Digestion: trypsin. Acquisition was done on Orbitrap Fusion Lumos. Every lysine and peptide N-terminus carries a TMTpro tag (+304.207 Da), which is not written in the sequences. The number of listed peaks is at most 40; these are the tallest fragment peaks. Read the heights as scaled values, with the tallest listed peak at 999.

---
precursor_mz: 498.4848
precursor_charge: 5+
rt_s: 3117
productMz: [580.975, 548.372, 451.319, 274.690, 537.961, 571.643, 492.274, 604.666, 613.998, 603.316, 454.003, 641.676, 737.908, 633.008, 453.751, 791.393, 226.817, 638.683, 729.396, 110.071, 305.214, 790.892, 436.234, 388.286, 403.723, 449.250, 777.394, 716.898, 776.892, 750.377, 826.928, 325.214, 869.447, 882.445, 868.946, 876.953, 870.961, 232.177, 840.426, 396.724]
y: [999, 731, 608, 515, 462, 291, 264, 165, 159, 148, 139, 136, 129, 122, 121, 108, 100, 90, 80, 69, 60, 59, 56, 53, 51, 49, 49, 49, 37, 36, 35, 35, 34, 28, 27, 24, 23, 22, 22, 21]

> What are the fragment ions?
y1 at 451.32 | y2 at 548.37 | y2²⁺ at 274.69 | y3²⁺ at 325.21 | b7²⁺ at 603.32 | b9²⁺ at 737.91 | b9³⁺ at 492.27 | b10³⁺ at 537.96 | b11²⁺ at 870.96 | b11³⁺ at 580.98 | b12³⁺ at 614.00 | b9-NH3²⁺ at 729.40 | imm H at 110.07 | whole tag at 305.21

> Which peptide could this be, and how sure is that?
RMQLNEELRHEVTPK, confident, 99%

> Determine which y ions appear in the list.
y1, y2 and y3.

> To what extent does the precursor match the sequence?
The theoretical m/z is 498.4848, which gives an error of 0.0 ppm.